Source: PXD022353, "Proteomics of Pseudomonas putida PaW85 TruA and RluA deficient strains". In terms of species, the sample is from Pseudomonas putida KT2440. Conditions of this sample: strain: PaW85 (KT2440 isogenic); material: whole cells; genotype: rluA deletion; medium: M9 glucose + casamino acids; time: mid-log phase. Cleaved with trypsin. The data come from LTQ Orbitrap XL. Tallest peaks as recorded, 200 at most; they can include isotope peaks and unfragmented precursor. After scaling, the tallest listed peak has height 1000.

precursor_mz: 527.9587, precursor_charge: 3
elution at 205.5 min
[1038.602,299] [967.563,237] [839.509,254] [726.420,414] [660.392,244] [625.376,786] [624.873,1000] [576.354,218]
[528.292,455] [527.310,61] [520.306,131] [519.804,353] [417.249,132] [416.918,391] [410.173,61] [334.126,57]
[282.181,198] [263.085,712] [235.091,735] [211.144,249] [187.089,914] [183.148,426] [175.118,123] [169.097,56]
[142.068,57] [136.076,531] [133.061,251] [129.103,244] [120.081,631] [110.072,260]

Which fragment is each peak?
175.118 = y1 +R, 726.420 = y6, 839.509 = y7 +L, 967.563 = y8 +Q, 1038.602 = y9 +A, 519.804 = y9++, 576.354 = y10++ +L, 624.873 = y11++ +P, 416.918 = y11+++, 660.392 = y12++ +A, 263.085 = b2 +MM, 334.126 = b3 +A, 235.091 = a2, 169.097 = internal-AP, 183.148 = internal-PL-CO, 211.144 = internal-PL, 282.181 = internal-APL, 110.072 = imm. H, 417.249 = y11+++ iso1, 520.306 = y9++ iso1, 625.376 = y11++ iso1

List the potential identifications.
* MMAPLAQLTHVLTR | secure